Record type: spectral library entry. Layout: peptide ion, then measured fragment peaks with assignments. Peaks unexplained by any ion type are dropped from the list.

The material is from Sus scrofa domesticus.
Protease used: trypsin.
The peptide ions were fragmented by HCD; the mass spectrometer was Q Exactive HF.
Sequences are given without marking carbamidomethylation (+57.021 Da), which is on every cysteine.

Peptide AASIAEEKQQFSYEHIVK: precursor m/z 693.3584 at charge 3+
143.082;478[b2] 147.113;221[y1] 173.129;999[internal-SI-CO] 201.124;334[internal-SI] 212.103;563[b3-H2O]
230.114;772[b3] 246.182;195[y2] 325.188;276[b4-H2O] 496.323;367[y4] 625.369;201[y5]
703.878;275[y11^2] 788.430;235[y6] 832.921;217[y13^2] 833.426;349[y13^2 iso1] 868.435;950[y14^2]
875.465;623[y7] 968.496;321[y16^2] 1022.532;529[y8] 1133.567;240[y9-NH3] 1150.584;307[y9]
1261.633;201[y10-NH3] 1278.662;344[y10]
Posterior probability: 0.99

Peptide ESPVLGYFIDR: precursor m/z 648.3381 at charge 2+
102.056;66[a1] 120.081;157[immonium F] 136.076;230[immonium Y] 169.134;994[internal-PV-CO] 175.119;478[y1]
189.087;100[a2] 197.129;514[internal-PV] 199.072;95[b2-H2O] 217.081;66[b2] 286.140;88[a3]
290.145;59[y2] 296.125;319[b3-H2O] 310.213;87[internal-PVL] 311.141;69[internal-YF] 368.160;56[internal-GYF]
395.193;193[b4-H2O] 540.297;78[y9^2] 550.300;189[y4] 713.359;152[y5] 770.384;999[y6]
883.468;885[y7] 982.536;195[y8] 1079.590;148[y9]
Posterior probability: 0.99